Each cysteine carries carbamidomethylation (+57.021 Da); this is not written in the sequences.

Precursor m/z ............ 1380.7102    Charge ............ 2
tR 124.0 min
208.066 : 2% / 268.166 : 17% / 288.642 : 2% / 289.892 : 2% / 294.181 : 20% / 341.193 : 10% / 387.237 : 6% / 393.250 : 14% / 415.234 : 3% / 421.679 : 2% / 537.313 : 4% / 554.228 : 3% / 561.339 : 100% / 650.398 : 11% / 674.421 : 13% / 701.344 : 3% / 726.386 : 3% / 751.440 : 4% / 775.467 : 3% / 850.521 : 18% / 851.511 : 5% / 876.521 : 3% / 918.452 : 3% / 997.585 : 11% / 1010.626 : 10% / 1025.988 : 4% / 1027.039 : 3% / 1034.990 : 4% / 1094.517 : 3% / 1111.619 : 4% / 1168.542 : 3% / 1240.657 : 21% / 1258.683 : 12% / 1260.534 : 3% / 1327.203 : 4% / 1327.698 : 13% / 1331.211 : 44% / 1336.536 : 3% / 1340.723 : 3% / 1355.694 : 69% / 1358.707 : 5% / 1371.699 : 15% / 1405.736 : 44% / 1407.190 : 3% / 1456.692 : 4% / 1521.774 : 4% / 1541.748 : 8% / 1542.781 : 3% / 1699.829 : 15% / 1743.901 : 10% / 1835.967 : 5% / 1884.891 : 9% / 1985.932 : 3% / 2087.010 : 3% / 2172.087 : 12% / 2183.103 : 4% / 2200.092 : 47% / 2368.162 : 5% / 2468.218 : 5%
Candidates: no confident match
Measured neutral mass: 2759.406 Da

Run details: Species sampled: Nematostella vectensis. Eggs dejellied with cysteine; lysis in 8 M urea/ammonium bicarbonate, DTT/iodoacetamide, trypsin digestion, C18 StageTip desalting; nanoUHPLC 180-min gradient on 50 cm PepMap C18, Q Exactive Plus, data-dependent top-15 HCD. Cleaved with trypsin. Which fragmentation method? HCD.